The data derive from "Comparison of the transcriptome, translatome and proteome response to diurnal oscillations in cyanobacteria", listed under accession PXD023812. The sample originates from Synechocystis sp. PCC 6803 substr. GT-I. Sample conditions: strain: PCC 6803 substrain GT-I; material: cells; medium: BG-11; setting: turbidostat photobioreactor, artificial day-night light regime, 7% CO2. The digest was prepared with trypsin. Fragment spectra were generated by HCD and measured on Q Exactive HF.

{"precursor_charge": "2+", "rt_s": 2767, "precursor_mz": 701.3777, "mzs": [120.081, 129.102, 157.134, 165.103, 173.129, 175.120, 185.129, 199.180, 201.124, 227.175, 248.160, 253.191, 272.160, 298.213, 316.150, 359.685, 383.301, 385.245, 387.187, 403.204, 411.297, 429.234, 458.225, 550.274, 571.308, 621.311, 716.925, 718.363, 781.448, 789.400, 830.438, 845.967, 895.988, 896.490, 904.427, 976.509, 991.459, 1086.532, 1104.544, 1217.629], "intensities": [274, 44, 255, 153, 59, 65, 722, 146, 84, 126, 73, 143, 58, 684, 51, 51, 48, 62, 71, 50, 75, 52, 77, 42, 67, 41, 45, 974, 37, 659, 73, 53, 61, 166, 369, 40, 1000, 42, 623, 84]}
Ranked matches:
1) ALILSDAPAFNNR [confident, 99%]
Modifications: none | Elemental formula: C62H100N18O19 | Intensity explained: 86% | Backbone bonds with an ion: 10 of 12 | Taxon: Synechocystis sp. | Observed mass: 1400.741 Da | Cleavage: one end was not made by the enzyme
Interpreted peaks: 120.081 [immonium F], 157.134 [a2], 173.129 [int. LS-CO], 175.120 [y1], 185.129 [b2], 199.180 [int. LI-CO], 201.124 [int. LS], 227.175 [int. LI], 298.213 [b3], 316.150 [int. LSD], 359.685 [y6++], 383.301 [a4], 387.187 [int. LSDA], 403.204 [y3], 411.297 [b4], 429.234 [int. ILSD], 550.274 [y4], 621.311 [y5], 718.363 [y6], 781.448 [b8], 789.400 [y7], 904.427 [y8], 991.459 [y9], 1086.532 [y10-H2O], 1104.544 [y10], 1217.629 [y11]